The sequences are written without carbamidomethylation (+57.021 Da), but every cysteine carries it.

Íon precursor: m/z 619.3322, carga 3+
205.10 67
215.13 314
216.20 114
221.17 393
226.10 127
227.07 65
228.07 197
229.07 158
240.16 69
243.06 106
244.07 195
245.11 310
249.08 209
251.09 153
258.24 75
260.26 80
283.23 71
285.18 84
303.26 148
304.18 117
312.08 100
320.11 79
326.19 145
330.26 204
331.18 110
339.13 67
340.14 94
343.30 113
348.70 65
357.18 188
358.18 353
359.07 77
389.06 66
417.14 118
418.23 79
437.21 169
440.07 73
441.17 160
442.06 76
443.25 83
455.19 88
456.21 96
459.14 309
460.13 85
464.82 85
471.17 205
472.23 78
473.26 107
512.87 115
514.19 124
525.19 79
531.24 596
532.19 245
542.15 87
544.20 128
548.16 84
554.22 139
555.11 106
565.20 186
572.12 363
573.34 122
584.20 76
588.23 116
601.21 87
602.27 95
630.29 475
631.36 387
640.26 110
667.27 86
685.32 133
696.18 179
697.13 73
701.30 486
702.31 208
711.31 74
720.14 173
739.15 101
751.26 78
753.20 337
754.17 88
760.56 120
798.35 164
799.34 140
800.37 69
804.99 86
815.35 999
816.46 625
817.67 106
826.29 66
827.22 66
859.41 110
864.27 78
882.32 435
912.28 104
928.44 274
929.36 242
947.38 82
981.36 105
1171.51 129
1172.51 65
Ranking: {"TLDEIINELNAVNLER": "firm, 99%"}
Theoretical neutral mass: 1854.9687 Da
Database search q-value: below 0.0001
Order not shown by the fragments: T1-L2, D3-E4, N7-L9, L14-R16
Peaks accounted for: 215.13 is b2; 312.08 is b3-H2O; 417.14 is y3; 441.17 is b4-H2O; 459.14 is b4; 460.13 is b4 isotope; 464.82 is y8++ or b8++; 514.19 is y4-NH3; 531.24 is y4; 532.19 is y4 isotope; 544.20 is a5; 554.22 is b5-H2O; 572.12 is b5; 630.29 is y5; 667.27 is b6-H2O; 685.32 is b6; 701.30 is y6; 702.31 is y6 isotope; 711.31 is b13-H2O++; 798.35 is y7-NH3; 815.35 is y7; 816.46 is y7 isotope; 928.44 is y8 or b8; 1171.51 is y10; 1172.51 is y10 isotope

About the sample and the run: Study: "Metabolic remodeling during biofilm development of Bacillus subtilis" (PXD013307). Biological source: Bacillus subtilis subsp. subtilis NCIB 3610 = ATCC 6051 = DSM 10. Recorded for this sample: strain: NCIB 3610; material: pellicle biofilm cells; time: 32 h. The sample was digested using trypsin. Precursor fragmentation: HCD. Fragments were measured at unit resolution, so match them within 0.5 m/z.